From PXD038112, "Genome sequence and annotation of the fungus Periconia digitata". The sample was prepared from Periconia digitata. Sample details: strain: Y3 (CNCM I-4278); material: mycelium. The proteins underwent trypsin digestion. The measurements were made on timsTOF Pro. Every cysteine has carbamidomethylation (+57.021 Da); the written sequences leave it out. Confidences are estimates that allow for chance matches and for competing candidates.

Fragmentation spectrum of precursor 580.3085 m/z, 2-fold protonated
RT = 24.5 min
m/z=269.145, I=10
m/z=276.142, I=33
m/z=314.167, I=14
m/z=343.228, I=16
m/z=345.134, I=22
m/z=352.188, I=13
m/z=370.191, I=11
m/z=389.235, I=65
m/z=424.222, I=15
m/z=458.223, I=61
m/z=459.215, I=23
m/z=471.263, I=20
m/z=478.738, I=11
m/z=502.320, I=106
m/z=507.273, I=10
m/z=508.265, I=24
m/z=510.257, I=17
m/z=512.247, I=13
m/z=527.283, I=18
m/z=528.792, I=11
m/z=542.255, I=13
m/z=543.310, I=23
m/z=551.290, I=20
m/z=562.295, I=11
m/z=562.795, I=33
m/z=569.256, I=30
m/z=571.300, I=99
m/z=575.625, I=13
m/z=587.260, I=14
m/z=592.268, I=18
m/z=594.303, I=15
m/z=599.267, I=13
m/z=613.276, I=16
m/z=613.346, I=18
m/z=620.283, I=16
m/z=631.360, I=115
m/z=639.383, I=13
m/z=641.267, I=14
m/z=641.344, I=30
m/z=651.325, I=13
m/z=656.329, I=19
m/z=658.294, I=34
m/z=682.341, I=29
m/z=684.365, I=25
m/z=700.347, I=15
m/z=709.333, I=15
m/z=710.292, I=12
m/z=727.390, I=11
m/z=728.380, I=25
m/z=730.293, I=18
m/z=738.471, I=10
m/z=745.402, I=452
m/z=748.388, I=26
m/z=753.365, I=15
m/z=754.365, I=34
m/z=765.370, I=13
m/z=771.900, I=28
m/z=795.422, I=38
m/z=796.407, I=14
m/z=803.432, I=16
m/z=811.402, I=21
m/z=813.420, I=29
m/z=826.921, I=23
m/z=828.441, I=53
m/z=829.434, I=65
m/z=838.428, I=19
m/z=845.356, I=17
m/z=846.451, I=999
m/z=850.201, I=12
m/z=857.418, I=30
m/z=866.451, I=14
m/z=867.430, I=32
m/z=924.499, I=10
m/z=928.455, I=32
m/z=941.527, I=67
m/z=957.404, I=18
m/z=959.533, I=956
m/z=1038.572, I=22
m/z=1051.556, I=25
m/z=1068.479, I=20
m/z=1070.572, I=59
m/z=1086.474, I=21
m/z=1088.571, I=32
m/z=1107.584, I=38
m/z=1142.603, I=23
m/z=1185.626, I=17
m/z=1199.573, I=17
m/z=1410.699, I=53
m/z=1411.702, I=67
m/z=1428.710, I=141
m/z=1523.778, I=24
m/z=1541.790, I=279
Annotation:
  314.167 b3
  389.235 y3
  458.223 int ELTN
  471.263 y8-H2O++
  502.320 y4
  571.300 p-H2O++
  613.346 y5-H2O
  631.360 y5
  641.267 b6-NH3
  658.294 b6
  727.390 y6-H2O
  728.380 y6-NH3
  745.402 y6
  753.365 b7-H2O
  828.441 y7-H2O
  846.451 y7
  866.451 b8-H2O
  867.430 b8-NH3
  941.527 y8-H2O
  959.533 y8
  1070.572 y9-H2O
  1088.571 y9
Leading candidate: AELTNELLEK (near certain)
Modifications: none | Formula: C50H86N12O19 | Share of listed intensity explained: 63% | Cleavages seen: 7 of 9 | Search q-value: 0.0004 | Protein match: Uncharacterized protein (PDIGIT_LOCUS5630, A0A9W4UBG9) | Location: 27-36 | Neutral mass: 1158.602 Da | Termini: one end was not made by the enzyme | Residues the ladder does not order: L8-K10